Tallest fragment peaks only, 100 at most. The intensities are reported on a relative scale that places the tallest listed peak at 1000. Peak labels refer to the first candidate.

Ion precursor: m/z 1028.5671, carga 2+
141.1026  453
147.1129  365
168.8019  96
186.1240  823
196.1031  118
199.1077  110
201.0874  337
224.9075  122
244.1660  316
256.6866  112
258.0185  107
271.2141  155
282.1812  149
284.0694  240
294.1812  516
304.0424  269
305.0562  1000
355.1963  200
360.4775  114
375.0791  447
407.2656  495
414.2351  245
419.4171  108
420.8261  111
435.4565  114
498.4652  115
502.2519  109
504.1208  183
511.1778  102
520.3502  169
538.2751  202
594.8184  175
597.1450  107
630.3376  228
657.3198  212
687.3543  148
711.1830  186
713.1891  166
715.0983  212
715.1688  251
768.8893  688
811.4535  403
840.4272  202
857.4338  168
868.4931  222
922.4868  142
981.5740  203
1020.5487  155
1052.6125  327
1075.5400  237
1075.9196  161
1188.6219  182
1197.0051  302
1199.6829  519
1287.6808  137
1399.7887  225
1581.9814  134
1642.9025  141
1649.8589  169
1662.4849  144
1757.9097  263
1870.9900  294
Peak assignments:
y1 +K 147.1129
y2 +F 294.1812
y3 +L 407.2656
y4 +I 520.3502
y7 +ANY 868.4931
y8 +L 981.5740
y9 +A 1052.6125
y10 +F 1199.6829
y12 +TV 1399.7887
y14 +QD 1642.9025
y15 +D 1757.9097
y16 +L 1870.9900
b3 +K[Carbamidomethyl]LD 414.2351
b5 +QD 657.3198
b7 +TV 857.4338
b9 +FA 1075.5400
b9++ 538.2751
b10 +L 1188.6219
b10++ 594.8184
b11++ +A 630.3376
b12++ +N 687.3543
b13++ +Y 768.8893
b14 +I 1649.8589
b2-NH3 282.1812
a2 271.2141
Sequences that fit:
  K[Carbamidomethyl]LDQDTVFALANYILFK - 70%
  [Carbamidomethyl]-KLDQDTVFALANYILFK - 15%

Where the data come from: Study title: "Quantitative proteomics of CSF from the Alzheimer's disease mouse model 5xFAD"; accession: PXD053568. Sample source (organism): Mus musculus. Enzymatic digestion was performed using trypsin. MS/MS on Q Exactive HF, fragmentation by HCD.